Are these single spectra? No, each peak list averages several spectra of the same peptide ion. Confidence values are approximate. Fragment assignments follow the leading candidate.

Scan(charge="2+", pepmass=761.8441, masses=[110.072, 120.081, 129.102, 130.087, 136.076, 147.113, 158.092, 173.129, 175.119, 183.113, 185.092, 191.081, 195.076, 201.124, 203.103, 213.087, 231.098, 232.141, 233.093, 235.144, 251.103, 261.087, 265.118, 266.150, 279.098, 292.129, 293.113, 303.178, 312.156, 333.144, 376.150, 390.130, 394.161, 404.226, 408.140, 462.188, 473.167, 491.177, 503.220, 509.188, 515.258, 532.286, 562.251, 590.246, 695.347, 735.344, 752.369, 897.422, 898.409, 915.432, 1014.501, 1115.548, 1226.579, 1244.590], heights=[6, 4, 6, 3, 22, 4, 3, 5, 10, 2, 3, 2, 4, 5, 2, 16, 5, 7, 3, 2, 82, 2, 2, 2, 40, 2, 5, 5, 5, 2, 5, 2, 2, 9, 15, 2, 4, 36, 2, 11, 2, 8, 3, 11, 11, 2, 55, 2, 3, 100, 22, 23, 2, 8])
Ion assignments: 175.119 -> y1; 232.141 -> y2; 303.178 -> y3; 404.226 -> y4; 532.286 -> y5; 695.347 -> y6; 752.369 -> y7; 915.432 -> y8; 1014.501 -> y9; 1115.548 -> y10; 1244.590 -> y11; 279.098 -> b2; 408.140 -> b3; 509.188 -> b4; 158.092 -> y1-NH3; 515.258 -> y5-NH3; 735.344 -> y7-NH3; 897.422 -> y8-H2O; 898.409 -> y8-NH3; 1226.579 -> y11-H2O; 261.087 -> b2-H2O; 390.130 -> b3-H2O; 491.177 -> b4-H2O; 590.246 -> b5-H2O; 251.103 -> a2; 173.129 -> TV-CO internal; 183.113 -> TV-H2O internal; 201.124 -> TV internal; 203.103 -> ET-CO internal; 213.087 -> ET-H2O internal; 231.098 -> ET internal; 265.118 -> YE-CO internal; 292.129 -> YQ internal; 293.113 -> YE internal; 376.150 -> YET-H2O internal; 394.161 -> YET internal; 136.076 -> Y immonium
Interpretation: DYETVYGYQTAGR
Probability correct: 0.99
Chemical formula: C67H95N17O24
Explained intensity: 91%
Backbone bonds with an ion: 11 of 12
Organism: Escherichia coli

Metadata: The sample was taken from Escherichia coli. Spectra were acquired by HCD fragmentation.